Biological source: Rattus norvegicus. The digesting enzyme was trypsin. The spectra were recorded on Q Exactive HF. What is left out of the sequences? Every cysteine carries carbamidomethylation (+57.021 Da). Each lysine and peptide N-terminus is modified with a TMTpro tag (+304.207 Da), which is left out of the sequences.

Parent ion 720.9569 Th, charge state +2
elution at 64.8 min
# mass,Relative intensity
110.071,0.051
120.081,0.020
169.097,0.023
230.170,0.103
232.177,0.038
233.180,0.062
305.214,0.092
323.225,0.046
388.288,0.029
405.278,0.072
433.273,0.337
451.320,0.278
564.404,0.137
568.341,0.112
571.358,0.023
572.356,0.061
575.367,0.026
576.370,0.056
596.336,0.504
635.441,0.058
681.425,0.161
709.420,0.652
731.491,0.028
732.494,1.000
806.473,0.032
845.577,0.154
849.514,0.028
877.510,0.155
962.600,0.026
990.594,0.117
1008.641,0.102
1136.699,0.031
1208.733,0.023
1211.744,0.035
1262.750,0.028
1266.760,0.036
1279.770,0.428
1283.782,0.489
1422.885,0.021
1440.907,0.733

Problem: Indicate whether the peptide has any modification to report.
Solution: Modifications to report: none.

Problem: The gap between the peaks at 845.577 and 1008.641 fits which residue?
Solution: The residue matching the gap of 163.064 is tyrosine (Y), residue mass 163.063.

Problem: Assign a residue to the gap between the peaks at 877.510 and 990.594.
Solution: Subtraction gives 113.084, which matches the residue mass of leucine or isoleucine (L/I) (113.084).

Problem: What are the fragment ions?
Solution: 732.494 y4; 1440.907 parent; 709.420 b3; 596.336 b2; 433.273 b1; 451.320 y1; 681.425 a3; 877.510 b5; 845.577 y5; 564.404 y2; 990.594 b6; 568.341 a2; 1008.641 y6; 305.214 whole tag; 405.278 a1; 635.441 y3; 806.473 b4; 849.514 a5; 962.600 a6; 169.097 internal PA

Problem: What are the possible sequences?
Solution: QYLPAIK
Match probability: 0.99